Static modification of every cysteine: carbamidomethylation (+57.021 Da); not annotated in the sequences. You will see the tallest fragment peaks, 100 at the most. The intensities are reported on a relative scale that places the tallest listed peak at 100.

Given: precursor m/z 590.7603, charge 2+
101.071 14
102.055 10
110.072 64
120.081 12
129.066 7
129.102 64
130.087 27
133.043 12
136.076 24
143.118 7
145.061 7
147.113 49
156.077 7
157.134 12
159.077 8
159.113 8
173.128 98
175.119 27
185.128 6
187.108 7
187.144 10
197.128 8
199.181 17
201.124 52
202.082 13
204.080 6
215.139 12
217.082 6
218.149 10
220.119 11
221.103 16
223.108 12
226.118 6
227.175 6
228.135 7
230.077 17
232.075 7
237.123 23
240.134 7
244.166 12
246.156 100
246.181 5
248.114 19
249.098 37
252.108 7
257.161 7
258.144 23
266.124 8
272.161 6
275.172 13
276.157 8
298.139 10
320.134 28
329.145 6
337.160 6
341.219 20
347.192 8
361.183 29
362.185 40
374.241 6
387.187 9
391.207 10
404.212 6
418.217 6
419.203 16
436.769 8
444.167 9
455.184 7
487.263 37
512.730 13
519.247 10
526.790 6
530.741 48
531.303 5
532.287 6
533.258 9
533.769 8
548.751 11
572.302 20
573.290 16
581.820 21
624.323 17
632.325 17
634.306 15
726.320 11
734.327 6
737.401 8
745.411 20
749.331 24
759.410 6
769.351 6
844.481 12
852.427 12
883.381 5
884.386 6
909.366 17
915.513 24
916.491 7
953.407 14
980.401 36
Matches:
* SLACDTADEAK | 99%
Elemental formula: C46H77N13O21S | Monoisotopic mass: 1179.5078 Da | Explained intensity: 27% | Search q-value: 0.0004 | Source protein: DNA-directed RNA polymerase II subunit RPB4 (RPB4, P20433) | Position in protein: 182-192 | Organism: Saccharomyces cerevisiae | Neutral mass: 1179.506 Da | Specificity: one end was not made by the enzyme | Order not shown by the fragments: S1-L2, A7-D8
Explained peaks: 102.055 is imm(E) | 129.102 is y1-H2O | 130.087 is y1-NH3 | 133.043 is imm(C(cam)) | 147.113 is y1 | 173.128 is a2 | 201.124 is b2 | 218.149 is y2 | 244.166 is a3 | 272.161 is b3 | 347.192 is y3 | 455.184 is y8²⁺ | 533.258 is y5 | 634.306 is y6 | 749.331 is y7 | 909.366 is y8 | 980.401 is y9

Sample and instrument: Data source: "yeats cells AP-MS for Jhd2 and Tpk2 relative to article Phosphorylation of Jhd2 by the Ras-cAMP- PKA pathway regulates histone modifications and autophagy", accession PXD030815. The sample was obtained from Saccharomyces cerevisiae. The sample: material: affinity-purified protein complexes from cell lysate; medium: YPD rich medium; time: grown to OD600 1.0; extract: anti-FLAG or IgG bead affinity purification, on-bead trypsin digest. Cleavage enzyme: trypsin. For these measurements the instrument was Q Exactive HF and fragmentation was done by HCD.